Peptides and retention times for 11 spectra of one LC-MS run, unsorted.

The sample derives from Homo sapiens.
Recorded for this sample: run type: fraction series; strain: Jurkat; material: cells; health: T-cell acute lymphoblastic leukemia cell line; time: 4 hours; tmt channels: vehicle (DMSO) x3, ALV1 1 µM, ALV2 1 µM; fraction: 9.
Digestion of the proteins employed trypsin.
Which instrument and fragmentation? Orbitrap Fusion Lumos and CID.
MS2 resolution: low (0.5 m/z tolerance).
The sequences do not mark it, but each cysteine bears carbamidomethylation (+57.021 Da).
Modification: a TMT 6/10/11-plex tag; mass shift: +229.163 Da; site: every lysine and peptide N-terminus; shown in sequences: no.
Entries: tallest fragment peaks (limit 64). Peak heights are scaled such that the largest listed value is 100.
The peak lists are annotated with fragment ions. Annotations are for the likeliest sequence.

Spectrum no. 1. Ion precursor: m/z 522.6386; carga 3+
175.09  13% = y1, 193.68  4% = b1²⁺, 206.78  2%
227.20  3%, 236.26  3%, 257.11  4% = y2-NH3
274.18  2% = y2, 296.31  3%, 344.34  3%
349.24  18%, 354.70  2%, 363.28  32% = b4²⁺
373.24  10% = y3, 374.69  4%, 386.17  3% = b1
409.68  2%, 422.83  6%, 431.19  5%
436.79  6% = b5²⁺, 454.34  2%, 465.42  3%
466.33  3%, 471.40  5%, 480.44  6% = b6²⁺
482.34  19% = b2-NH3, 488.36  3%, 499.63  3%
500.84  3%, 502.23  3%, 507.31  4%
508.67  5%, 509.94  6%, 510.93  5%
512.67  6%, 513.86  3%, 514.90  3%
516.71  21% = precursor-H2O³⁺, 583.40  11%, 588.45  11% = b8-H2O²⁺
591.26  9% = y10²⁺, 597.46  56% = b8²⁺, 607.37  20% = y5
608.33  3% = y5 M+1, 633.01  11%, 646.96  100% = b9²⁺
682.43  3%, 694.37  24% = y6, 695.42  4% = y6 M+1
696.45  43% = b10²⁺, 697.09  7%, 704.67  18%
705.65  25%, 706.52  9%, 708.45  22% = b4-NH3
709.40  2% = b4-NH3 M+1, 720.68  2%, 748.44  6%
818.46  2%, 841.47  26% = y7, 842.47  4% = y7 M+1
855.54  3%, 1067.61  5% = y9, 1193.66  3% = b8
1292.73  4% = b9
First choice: RIPEFSSFVVR, 0.99
RT: 113.5 min

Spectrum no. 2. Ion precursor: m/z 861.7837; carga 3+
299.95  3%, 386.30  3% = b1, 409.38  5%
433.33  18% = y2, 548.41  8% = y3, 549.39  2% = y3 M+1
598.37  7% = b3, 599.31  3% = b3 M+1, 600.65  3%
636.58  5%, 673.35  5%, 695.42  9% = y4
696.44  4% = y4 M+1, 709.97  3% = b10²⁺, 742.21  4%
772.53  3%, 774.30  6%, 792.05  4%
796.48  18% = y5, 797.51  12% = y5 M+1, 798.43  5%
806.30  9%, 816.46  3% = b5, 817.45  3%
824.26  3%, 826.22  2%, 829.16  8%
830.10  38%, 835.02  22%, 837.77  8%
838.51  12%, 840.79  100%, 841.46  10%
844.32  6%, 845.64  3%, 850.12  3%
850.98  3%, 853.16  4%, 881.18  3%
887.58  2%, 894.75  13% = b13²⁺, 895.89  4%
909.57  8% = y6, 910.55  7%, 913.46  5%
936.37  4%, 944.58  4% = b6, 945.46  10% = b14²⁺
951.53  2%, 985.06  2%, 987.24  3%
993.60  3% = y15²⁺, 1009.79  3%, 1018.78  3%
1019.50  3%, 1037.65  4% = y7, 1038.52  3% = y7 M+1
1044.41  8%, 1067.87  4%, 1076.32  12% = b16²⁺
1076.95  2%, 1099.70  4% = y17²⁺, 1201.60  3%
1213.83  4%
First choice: RPDFAQQQAM[Oxidation]QQLTFDGK, 0.99
RT: 78.6 min

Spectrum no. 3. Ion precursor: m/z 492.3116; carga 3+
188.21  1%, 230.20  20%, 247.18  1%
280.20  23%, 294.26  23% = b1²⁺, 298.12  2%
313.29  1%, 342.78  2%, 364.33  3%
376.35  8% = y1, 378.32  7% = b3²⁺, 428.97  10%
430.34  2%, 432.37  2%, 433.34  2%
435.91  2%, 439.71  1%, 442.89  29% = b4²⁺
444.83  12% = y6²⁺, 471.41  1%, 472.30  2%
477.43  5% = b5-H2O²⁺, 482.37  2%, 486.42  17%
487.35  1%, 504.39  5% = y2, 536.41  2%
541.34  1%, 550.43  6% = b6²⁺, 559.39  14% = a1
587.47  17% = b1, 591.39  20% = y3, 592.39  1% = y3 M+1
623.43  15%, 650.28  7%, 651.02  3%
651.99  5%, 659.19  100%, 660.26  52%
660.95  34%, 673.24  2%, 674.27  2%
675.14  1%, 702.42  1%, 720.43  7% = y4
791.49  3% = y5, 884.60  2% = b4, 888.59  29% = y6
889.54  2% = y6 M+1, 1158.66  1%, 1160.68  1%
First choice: KPAESQK, 0.99
RT: 13.7 min

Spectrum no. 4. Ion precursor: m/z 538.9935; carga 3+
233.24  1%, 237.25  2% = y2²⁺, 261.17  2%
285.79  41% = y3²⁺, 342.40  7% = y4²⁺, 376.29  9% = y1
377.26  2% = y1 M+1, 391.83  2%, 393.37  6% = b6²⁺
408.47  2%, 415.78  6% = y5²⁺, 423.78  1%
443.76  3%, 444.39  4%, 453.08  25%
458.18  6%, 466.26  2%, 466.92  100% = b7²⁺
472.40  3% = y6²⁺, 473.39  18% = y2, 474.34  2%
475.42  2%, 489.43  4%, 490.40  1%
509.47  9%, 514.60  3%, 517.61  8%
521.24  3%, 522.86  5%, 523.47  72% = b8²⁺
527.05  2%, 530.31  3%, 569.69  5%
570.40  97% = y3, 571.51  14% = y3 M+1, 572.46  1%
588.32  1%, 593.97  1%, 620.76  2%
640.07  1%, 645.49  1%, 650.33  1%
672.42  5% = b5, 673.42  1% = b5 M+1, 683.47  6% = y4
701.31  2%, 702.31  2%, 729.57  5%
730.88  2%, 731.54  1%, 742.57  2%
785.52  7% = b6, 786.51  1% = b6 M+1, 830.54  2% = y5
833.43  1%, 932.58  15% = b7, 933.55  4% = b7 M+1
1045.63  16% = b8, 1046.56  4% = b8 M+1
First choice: SANGLLM[Oxidation]LPPK, 0.99
RT: 121.2 min

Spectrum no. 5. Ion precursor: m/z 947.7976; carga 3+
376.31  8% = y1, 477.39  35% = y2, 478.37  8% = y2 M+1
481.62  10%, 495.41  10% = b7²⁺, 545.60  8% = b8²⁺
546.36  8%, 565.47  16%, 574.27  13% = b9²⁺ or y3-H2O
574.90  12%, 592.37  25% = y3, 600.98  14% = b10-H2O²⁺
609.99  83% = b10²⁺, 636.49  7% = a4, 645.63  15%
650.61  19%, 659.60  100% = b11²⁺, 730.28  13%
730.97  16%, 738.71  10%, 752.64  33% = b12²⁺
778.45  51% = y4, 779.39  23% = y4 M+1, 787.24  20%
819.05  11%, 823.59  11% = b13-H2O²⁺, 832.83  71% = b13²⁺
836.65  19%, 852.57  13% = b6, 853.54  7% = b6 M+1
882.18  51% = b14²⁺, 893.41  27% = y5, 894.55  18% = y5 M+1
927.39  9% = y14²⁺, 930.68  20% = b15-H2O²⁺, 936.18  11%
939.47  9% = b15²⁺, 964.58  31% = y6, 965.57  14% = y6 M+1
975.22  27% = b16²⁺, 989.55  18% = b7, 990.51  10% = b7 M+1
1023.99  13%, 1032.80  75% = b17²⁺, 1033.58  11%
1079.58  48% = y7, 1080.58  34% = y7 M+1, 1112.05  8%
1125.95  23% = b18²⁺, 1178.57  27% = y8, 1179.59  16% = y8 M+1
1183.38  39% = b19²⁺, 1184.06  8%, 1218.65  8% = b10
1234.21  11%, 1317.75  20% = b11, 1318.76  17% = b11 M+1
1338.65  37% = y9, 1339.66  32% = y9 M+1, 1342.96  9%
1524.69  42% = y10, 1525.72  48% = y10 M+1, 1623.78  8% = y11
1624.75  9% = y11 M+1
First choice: LGTYMGHTGAVWCVDADWDTK, 0.99
RT: 170.8 min

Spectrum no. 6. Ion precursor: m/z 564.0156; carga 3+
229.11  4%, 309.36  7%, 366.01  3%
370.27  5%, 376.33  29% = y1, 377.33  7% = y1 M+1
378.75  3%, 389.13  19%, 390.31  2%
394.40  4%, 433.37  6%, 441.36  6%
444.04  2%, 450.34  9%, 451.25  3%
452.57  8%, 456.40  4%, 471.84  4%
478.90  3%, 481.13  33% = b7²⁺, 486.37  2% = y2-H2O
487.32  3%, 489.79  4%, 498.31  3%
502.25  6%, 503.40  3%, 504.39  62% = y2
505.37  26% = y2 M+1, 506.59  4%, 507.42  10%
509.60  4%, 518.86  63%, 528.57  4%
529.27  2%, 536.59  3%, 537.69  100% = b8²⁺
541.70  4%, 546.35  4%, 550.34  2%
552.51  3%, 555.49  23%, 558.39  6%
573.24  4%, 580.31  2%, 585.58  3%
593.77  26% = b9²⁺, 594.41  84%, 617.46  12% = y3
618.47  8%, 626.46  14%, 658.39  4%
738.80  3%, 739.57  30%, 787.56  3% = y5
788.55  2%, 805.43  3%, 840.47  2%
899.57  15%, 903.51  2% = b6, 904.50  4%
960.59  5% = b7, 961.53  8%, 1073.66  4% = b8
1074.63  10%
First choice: YSLPNVGLIQK, 0.99
RT: 150.1 min

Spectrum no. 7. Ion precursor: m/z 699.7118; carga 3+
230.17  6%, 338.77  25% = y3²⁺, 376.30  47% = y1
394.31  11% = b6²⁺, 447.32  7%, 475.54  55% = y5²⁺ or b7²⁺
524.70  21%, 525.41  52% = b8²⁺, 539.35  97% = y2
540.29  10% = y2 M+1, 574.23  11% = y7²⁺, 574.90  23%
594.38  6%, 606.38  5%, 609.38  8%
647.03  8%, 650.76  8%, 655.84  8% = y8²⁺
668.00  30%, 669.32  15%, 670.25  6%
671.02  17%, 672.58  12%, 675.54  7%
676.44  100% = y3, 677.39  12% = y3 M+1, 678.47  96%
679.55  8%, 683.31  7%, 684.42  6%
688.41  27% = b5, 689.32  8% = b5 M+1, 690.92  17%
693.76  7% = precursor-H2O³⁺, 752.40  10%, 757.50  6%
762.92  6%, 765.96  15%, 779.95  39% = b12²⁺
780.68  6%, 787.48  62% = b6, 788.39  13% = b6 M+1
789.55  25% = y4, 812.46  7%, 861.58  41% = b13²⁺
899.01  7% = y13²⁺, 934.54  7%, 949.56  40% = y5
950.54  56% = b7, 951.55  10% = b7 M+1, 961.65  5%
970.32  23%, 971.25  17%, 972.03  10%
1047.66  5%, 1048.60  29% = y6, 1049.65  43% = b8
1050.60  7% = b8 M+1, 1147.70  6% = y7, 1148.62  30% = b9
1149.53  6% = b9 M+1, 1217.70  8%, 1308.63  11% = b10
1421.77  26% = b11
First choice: AGNSEVYVVCLHYK, 0.99
RT: 93.1 min

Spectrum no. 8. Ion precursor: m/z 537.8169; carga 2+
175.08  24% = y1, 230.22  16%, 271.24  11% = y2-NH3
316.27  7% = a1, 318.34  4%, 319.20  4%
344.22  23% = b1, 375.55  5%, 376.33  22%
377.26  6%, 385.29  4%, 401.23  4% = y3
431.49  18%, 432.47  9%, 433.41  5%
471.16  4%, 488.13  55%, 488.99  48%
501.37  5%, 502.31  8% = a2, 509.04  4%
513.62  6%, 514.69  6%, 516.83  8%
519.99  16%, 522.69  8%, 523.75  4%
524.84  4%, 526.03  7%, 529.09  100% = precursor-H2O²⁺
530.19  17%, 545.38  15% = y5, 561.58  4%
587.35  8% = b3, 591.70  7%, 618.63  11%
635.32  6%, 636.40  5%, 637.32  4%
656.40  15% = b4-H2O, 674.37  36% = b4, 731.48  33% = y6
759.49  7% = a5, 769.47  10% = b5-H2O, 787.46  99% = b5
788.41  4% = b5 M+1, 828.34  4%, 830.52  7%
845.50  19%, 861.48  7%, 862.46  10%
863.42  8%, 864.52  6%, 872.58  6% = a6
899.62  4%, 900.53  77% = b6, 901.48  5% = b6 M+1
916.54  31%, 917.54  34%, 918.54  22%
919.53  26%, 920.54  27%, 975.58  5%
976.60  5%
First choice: NWGSLLR, 0.99
RT: 98.9 min

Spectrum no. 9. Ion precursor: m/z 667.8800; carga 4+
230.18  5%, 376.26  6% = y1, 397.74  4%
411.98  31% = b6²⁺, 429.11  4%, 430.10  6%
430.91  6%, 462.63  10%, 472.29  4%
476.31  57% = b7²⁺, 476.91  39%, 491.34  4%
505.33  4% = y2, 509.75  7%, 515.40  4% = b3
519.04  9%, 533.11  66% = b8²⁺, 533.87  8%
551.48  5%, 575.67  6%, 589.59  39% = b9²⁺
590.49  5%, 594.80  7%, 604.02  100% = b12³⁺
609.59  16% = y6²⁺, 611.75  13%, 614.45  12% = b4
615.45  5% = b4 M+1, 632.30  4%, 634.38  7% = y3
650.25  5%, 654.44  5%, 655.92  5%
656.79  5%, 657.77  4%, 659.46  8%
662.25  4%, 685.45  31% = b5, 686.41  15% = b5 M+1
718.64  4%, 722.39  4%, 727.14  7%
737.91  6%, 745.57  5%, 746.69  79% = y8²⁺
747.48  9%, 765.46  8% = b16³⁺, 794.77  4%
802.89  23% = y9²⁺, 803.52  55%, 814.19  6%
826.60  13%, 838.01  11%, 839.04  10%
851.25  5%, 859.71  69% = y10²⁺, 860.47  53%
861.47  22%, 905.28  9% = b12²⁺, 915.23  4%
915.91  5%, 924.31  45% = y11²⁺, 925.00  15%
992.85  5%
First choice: ALTVAHELLCNKPEEEK, 0.99
RT: 116.9 min

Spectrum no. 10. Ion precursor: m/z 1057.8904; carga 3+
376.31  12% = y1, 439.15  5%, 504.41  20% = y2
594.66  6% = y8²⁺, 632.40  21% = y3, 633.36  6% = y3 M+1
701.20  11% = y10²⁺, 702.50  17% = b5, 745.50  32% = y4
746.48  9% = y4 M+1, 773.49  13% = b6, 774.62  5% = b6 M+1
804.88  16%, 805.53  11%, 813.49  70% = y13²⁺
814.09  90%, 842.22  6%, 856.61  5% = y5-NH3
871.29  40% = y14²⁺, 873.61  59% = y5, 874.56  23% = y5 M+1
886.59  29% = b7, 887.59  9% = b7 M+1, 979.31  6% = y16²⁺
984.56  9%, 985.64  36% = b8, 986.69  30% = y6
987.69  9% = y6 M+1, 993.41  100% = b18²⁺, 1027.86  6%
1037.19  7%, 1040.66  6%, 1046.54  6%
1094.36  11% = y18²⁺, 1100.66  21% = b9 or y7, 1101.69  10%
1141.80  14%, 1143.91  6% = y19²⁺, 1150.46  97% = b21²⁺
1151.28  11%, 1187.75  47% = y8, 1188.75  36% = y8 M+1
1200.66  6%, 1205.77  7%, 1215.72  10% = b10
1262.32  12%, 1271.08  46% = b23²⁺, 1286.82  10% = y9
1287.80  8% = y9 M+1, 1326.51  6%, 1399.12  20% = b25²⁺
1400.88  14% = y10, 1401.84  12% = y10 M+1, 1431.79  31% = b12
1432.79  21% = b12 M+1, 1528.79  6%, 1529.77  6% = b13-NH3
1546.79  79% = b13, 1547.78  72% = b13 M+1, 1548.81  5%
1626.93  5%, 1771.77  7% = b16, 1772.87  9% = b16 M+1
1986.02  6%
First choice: SNGTIALVDDSEDPGANVSNIQLQQK, 0.99
RT: 133.7 min

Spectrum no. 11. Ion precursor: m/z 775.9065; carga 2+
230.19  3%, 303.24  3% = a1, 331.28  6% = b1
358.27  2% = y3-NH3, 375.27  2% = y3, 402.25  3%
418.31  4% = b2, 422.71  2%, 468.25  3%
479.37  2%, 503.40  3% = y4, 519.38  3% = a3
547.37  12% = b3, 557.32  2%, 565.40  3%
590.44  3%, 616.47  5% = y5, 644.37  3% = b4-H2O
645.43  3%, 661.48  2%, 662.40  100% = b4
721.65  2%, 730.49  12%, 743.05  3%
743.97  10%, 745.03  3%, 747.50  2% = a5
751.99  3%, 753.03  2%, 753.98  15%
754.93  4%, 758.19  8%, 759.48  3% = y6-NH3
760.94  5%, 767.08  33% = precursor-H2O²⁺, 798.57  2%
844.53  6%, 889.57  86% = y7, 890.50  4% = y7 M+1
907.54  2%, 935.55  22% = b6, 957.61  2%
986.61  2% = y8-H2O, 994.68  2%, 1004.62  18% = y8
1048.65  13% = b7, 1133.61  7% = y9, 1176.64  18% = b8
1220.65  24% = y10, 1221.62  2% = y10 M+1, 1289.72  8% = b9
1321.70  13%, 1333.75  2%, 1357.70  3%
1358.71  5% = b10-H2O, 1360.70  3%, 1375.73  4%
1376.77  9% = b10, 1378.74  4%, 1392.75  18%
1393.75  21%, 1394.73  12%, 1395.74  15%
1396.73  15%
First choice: TSEDICLQLSR, 0.99
RT: 66.3 min